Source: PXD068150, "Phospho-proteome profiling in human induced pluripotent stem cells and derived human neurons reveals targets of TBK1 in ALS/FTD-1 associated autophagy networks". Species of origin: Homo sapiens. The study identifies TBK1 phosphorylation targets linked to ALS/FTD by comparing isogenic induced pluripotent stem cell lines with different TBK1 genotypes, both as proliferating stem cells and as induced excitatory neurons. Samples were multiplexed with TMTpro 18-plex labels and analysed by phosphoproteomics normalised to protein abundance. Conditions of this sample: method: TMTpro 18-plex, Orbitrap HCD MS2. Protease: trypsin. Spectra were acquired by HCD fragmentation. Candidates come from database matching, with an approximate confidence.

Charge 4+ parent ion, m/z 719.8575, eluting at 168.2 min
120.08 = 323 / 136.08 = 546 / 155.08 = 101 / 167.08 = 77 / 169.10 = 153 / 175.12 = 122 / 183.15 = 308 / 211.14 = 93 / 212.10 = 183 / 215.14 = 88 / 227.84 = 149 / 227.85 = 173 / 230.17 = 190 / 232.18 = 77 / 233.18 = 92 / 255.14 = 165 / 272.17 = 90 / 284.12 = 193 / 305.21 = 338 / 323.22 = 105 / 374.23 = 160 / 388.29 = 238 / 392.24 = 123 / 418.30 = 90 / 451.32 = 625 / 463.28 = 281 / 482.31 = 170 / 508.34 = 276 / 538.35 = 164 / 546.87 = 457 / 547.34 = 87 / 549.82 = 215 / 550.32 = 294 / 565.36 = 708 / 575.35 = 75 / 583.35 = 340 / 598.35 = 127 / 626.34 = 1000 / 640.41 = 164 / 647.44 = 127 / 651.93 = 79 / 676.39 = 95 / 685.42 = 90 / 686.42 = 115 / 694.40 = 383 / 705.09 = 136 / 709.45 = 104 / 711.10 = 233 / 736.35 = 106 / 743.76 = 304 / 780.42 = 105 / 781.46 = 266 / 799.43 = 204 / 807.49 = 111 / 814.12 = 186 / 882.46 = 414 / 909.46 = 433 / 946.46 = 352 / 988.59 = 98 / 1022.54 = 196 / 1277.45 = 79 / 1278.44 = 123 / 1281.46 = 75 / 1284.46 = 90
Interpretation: [+304.2071]-SAYPGQ[+0.9840]ITSNM[+15.9949]FC[+57.0215]AGYLEGGK[+304.2071], probability 98%
Intensity explained: 44%
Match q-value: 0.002
Protein match: Serine protease 1 (PRSS1, P00760)
Protein positions: 173-193
Organism: Bos taurus
Precursor neutral mass: 2875.401 Da
Order not fixed by the main ion series: P4-G5, T8-Y16
Fragment matches: immonium F 120.08 | immonium Y 136.08 | int PG 155.08 | int IT 215.14 | int PGQ[+0.9840] 284.12 | cleaved tag 305.21 | b1 392.24 | y1 451.32 | b2 463.28 | y2 508.34 | y3 565.36 | a3 598.35 | b3 626.34 | y4-H2O 676.39 | y4 694.40 | b5 780.42 | y5 807.49 | b6 909.46 | b7 1022.54